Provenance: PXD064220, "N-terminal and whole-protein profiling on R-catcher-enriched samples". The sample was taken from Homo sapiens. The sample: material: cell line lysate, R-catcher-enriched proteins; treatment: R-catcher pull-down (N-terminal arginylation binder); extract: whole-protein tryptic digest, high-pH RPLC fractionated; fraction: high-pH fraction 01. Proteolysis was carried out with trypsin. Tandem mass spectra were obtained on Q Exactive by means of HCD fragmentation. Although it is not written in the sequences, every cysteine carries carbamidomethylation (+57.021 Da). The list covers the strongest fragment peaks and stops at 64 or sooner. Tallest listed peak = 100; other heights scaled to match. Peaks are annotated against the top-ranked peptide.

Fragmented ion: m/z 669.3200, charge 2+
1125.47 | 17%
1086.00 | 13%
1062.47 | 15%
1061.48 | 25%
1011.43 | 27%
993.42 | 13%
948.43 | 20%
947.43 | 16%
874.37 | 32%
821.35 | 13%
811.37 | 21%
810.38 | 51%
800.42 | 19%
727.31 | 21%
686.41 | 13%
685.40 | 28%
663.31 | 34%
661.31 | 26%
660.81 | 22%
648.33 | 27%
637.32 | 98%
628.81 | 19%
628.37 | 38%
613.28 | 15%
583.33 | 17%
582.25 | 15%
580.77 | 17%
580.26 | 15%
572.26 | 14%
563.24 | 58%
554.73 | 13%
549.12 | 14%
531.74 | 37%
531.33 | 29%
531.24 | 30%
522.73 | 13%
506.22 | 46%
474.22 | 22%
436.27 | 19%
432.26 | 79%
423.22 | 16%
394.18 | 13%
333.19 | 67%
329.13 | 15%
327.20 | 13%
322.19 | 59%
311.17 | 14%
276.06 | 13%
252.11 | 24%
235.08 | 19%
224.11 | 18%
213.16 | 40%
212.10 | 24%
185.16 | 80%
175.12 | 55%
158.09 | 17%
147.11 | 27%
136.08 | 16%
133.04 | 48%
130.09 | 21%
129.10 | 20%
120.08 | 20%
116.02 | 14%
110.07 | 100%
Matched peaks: 175.12: y1; 322.19: y2; 580.26: y4; 727.31: y5; 874.37: y6; 1011.43: y7; 506.22: y7++; 1125.47: y8; 563.24: y8++; 213.16: b2; 327.20: b3; 158.09: y1-NH3; 663.31: y5-CH4SO; 810.38: y6-CH4SO; 947.43: y7-CH4SO; 993.42: y7-H2O; 474.22: y7-CH4SO++; 1061.48: y8-CH4SO; 531.24: y8-CH4SO++; 554.73: y8-NH3++; 185.16: a2; 637.32: precursor-CH4SO++; 660.81: precursor-NH3++; 110.07: imm(H); 120.08: imm(F); 531.74: y8-CH4SO++ isotope; 661.31: precursor-NH3++ isotope
Top candidate: LVNHFM[+15.9949]EEFR
Confidence in the match: 99%
Modifications: oxidation on M6
Monoisotopic mass: 1336.6234 Da
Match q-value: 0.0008
Precursor neutral mass: 1336.625 Da
Residues whose order the peaks leave open: L1-V2